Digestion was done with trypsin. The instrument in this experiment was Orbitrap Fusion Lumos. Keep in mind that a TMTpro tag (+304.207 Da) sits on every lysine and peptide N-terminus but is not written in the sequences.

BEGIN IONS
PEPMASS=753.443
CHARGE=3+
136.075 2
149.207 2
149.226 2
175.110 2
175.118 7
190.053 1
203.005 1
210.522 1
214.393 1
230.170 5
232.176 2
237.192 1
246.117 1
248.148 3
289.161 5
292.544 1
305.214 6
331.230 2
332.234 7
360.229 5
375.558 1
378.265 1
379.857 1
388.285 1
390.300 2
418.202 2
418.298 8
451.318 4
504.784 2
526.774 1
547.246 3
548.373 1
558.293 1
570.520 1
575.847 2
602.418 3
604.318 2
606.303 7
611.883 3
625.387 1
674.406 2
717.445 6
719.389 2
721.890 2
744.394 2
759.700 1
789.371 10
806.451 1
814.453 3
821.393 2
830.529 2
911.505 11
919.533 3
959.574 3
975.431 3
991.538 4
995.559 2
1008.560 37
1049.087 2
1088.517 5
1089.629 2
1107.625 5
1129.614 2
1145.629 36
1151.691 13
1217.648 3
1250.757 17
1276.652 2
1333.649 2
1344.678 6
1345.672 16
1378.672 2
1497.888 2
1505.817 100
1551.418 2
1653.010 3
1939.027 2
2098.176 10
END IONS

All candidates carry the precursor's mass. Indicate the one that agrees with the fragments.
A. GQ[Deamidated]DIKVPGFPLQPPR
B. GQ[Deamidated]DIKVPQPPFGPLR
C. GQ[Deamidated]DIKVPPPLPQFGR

GQ[Deamidated]DIKVPPPLPQFGR, candidate C.

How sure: 0.95
Explained peaks:
m/z 175.118: y1
m/z 604.318: y5
m/z 814.453: y7
m/z 911.505: y8
m/z 1008.560: y9
m/z 504.784: y9^2+
m/z 1107.625: y10
m/z 1653.010: y12
m/z 606.303: b3
m/z 719.389: b4
m/z 1151.691: b5
m/z 1250.757: b6
m/z 674.406: b7^2+
m/z 991.538: y9-NH3
m/z 305.214: tag ion